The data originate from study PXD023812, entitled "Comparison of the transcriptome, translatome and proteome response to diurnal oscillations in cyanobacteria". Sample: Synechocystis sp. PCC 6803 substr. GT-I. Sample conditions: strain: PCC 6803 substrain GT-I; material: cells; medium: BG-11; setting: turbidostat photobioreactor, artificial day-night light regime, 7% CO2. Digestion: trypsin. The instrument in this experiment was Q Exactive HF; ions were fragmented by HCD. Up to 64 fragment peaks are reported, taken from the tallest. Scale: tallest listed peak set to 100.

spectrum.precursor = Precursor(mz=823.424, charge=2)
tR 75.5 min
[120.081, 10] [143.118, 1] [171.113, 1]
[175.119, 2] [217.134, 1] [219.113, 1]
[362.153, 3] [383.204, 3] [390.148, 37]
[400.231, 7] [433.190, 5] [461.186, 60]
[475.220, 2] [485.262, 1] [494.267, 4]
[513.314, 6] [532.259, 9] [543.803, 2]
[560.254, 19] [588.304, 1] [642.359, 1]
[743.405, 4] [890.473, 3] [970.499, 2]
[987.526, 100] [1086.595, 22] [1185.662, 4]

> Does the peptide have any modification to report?
Yes, list cyclisation to pyroglutamate on the N-terminus.

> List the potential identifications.
(pyro)-QMFAVVPFTELPQR
Posterior probability: 99%

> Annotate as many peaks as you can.
175.119: y1, 400.231: y3, 513.314: y4, 642.359: y5, 743.405: y6, 890.473: y7, 987.526: y8, 494.267: y8²⁺, 1086.595: y9, 543.803: y9²⁺, 1185.662: y10, 390.148: b3, 461.186: b4, 560.254: b5, 383.204: y3-NH3, 970.499: y8-NH3, 485.262: y8-H2O²⁺, 362.153: a3, 433.190: a4, 532.259: a5, 143.118: AV-CO internal, 171.113: AV internal, 219.113: FA internal, 475.220: PFTE internal, 588.304: PFTEL internal, 120.081: imm F